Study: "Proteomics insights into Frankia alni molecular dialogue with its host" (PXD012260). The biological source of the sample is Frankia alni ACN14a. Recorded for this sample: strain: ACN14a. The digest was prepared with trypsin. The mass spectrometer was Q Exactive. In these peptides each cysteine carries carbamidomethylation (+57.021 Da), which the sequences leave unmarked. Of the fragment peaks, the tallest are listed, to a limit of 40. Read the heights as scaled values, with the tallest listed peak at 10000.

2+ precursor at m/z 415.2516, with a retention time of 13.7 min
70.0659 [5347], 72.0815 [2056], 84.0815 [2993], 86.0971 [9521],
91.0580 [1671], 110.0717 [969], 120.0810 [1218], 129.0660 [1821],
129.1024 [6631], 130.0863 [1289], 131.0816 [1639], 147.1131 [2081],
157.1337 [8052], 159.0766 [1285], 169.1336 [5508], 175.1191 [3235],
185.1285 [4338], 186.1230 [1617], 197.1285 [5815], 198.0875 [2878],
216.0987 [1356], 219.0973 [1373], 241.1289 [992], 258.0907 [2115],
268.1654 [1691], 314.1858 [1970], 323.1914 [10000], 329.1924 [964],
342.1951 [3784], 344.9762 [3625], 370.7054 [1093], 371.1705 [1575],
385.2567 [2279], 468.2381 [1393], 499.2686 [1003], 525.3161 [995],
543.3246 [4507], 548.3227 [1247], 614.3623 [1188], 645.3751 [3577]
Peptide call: LAPCLKK (high, 90%)
Modifications: only the fixed ones; Molecular formula: C37H68N10O9S; Theoretical neutral mass: 828.4891 Da; Precursor mass error: -0.6 ppm; Matched intensity: 53%; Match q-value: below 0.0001; Order not fixed by the main ion series: L1-A2, C4-K6
Fragment ions: imm(P) 70.0659, imm(K-NH3) 84.0815, imm(L/I) 86.0971, y1-H2O+ 129.1024, y1-NH3+ 130.0863, y1+ 147.1131, a2+ 157.1337, b2+ 185.1285, int(PC) 258.0907, y5++ 323.1914, b6++ 342.1951, int(PCLK) 499.2686, y4+ 548.3227, y5+ 645.3751
Further peaks fit a co-eluting peptide: AGSAGTPLR [z=2] - b2+ 129.0660, y1+ 175.1191, b3+ 216.0987, y3+ 385.2567, y5+ 543.3246, y6+ 614.3623